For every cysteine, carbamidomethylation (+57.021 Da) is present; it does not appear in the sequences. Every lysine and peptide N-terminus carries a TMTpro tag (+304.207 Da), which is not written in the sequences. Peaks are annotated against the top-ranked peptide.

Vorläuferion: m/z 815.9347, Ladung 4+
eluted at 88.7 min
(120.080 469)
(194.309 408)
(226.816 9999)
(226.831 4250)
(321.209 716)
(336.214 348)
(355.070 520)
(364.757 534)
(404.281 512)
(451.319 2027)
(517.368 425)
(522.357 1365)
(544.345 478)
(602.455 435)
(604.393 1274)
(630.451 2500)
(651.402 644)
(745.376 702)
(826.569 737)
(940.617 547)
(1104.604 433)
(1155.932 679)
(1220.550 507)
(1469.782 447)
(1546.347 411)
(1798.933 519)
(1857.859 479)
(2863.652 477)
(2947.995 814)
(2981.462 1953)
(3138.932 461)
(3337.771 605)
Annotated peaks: 451.319 = y1; 522.357 = y2; 651.402 = y3; 404.281 = b1; 517.368 = b2; 630.451 = b3; 826.569 = b5; 940.617 = b6; 602.455 = a3; 120.080 = imm(F)
Leading candidate: VILPVNFTTTVDEEGNISNDFEAK
Est. probability: 90%
PTMs: only the fixed ones | Elemental formula: C133[13C]14H232N30[15N]4O48 | Precursor mass error: -0.4 ppm | Explained intensity: 26% | Cleavages seen: 8 of 23 | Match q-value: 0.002 | Source protein: EF-hand domain-containing protein (Bd2723, Q6MJP7) | Position in protein: 136-159 | Precursor neutral mass: 3259.710 Da | Order taken from the database: P4-V5, F7-F21

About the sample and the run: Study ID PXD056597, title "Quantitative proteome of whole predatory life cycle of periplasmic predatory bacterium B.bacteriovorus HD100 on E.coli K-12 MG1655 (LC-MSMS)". The sample was prepared from Bdellovibrio bacteriovorus HD100. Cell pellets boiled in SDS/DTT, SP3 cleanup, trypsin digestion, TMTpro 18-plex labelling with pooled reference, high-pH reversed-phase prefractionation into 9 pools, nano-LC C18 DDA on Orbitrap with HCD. Conditions of this sample: strain: HD100 and K-12 MG1655; material: cell pellet; genotype: wild type; medium: Ca/HEPES buffer. Cleavage enzyme: trypsin. The peptides were measured on Orbitrap Fusion Lumos.